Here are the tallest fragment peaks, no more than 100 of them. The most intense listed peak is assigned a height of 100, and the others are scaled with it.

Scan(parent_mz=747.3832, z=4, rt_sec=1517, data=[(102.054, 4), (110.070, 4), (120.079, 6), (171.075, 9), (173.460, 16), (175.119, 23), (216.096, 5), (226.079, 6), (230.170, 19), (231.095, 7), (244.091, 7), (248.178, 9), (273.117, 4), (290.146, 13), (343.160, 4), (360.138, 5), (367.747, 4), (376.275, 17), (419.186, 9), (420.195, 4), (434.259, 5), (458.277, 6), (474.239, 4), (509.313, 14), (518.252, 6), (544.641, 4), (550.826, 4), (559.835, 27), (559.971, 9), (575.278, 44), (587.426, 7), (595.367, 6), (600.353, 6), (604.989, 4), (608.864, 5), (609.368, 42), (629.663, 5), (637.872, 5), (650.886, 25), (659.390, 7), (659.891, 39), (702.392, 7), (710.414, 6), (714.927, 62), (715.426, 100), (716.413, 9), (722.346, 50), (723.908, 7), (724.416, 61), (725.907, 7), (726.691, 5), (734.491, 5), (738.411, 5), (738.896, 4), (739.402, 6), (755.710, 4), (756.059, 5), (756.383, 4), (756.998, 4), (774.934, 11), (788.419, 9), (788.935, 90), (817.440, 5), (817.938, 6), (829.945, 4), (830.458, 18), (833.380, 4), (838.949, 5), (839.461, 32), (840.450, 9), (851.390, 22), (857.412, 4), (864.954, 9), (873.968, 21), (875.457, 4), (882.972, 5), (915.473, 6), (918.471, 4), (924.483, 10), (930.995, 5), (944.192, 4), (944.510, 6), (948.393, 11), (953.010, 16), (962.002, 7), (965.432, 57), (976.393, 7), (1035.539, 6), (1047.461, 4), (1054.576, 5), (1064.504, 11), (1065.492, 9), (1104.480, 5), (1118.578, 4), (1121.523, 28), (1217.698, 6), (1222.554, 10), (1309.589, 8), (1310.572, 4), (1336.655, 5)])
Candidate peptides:
- [+229.1629]-K[+229.1629]FPGETVTEETSTGVNEFGVEDR, probability 99%
Elemental formula: C124[13C]8H206N30[15N]2O46; Calculated monoisotopic mass: 2985.4973 Da; Cleavages seen: 20 of 22; Stretches of unproven order: P3-E5
Ions assigned: 102.054 Imm-E | 120.079 Imm-F | 175.119 y1 | 216.096 int. NE-CO | 230.170 cleaved tag | 231.095 int. ET | 244.091 int. NE | 273.117 y2-NH3 | 290.146 y2 | 343.160 int. VNE | 360.138 int. TEE | 367.747 b2++ | 419.186 y3 | 509.313 b5++ | 518.252 y4 | 550.826 b6-H2O++ | 559.835 b6++ | 575.278 y5 | 587.426 b1 | 600.353 b7-H2O++ | 609.368 b7++ | 650.886 b8-H2O++ | 659.891 b8++ | 722.346 y6 | 724.416 b9++ | 734.491 b2 | 788.935 b10++ | 830.458 b11-H2O++ | 833.380 y7-H2O | 839.461 b11++ | 851.390 y7 | 873.968 b12-H2O++ | 882.972 b12++ | 924.483 b13-H2O++ | 948.393 y8-NH3 | 953.010 b14-H2O++ | 962.002 b14++ | 965.432 y8 | 1047.461 y9-NH3 | 1064.504 y9 | 1104.480 y10-NH3 | 1121.523 y10 | 1222.554 y11 | 1309.589 y12

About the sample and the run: Biological source: Arabidopsis thaliana. Quantitative proteomics of Arabidopsis thaliana seedlings comparing the gr1 mutant with wild type. Samples were TMT 6-plex labelled, pooled and fractionated by high pH reverse-phase HPLC, so each run is one fraction of the mixed sample. Sample details: material: seedling. Digestion: trypsin. Spectra from Q Exactive, fragmentation method HCD.